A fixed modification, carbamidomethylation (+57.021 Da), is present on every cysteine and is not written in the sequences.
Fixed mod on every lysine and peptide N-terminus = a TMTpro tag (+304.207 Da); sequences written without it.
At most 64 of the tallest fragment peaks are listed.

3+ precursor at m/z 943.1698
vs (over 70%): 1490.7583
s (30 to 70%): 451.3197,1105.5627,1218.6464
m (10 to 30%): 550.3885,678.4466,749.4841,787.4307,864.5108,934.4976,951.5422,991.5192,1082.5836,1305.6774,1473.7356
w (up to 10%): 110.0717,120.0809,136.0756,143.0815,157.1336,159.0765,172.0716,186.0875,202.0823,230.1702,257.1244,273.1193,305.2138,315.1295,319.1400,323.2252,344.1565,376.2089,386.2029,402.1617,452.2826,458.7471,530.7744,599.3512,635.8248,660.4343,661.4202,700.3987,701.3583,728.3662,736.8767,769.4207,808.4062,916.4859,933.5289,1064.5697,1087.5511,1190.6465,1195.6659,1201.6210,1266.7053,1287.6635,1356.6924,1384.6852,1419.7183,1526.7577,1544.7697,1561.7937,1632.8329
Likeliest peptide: FFTSFGNLSNAAAIMSN(+0.98)AQVK (0.99)
Mods: deamidation on N17 | Chemical formula: C115[13C]14H201N27[15N]4O37S | Theoretical neutral mass: 2826.4871 Da | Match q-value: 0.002 | Protein match: Hemoglobin subunit beta-like (LOC103062685, A0A9F2RFP6) | Taxon: Python bivittatus | Order not shown by the fragments: none
Peak identities:
b11: 1490.7583
b8: 1218.6464
y1: 451.3197
b7: 1105.5627
y6: 951.5422
y7: 1082.5836
y2: 550.3885
y5: 864.5108
y4: 749.4841
y3: 678.4466
b6: 991.5192
b11-NH3: 1473.7356
b4: 787.4307
b9: 1305.6774
b5: 934.4976
b12-NH3: 1544.7697
b12: 1561.7937
b9-H2O: 1287.6635
b13: 1632.8329
b2: 599.3512
b3: 700.3987
immonium F: 120.0809
b1: 452.2826
y3-NH3: 661.4202
y8: 1195.6659
y9: 1266.7053
b5-H2O: 916.4859
b4-H2O: 769.4207
int. SNA: 273.1193
whole tag: 305.2138
b8-NH3: 1201.6210
int. SNAA: 344.1565
int. NA: 186.0875
y6-H2O: 933.5289
a8: 1190.6465
b10: 1419.7183
y3-H2O: 660.4343
int. SN: 202.0823
int. NAA: 257.1244
int. LSNA: 386.2029
b7-H2O: 1087.5511
int. FGN: 319.1400
int. AA: 143.0815
int. SN(+0.98)AQ: 402.1617
int. GN: 172.0716
int. N(+0.98)AQ: 315.1295

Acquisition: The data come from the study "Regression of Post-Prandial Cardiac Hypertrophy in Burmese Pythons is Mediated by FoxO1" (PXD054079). Organism: Python bivittatus. Sample details: material: heart ventricle tissue; mixed: pooled feeding timepoints (TMT multiplex). For digestion, trypsin was used. MS used: Q Exactive HF-X. Fragment m/z values are singly charged equivalents where a charge could be assigned, and as recorded otherwise.